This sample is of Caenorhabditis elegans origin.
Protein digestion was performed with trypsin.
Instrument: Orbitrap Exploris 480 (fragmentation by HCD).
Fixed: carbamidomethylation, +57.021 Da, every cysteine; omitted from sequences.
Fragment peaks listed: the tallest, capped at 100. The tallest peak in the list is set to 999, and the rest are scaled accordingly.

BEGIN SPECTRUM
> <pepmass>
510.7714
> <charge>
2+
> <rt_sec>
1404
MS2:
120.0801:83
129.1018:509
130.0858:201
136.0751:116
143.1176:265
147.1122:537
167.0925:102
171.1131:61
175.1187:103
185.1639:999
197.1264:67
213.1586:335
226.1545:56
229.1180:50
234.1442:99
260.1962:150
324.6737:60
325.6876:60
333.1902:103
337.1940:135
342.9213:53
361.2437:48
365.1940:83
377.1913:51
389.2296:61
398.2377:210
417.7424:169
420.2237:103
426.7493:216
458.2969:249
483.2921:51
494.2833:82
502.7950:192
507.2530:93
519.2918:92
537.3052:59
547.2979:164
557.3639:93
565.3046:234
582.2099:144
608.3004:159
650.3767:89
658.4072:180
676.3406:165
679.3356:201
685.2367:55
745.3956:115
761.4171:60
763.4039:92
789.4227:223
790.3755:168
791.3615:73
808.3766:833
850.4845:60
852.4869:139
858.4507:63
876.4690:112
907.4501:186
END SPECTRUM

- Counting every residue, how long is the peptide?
  Residue count: 9.

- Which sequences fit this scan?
  IVEATSSWK - confident, 99%

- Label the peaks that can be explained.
  y1+ = 147.1122, y2+ = 333.1902, y3+ = 420.2237, y4+ = 507.2530, y5+ = 608.3004, y6+ = 679.3356, y7+ = 808.3766, y8+ = 907.4501, b2+ = 213.1586, y1-H2O+ = 129.1018, y1-NH3+ = 130.0858, y7-H2O+ = 790.3755, y7-NH3+ = 791.3615, a2+ = 185.1639, int(VE) = 229.1180

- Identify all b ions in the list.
  b2.

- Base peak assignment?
  Peak at m/z 185.1639, assigned a2+: the first 2 residues (IV), charge 1+, minus CO.

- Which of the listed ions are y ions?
  y1, y2, y3, y4, y5, y6, y7 and y8.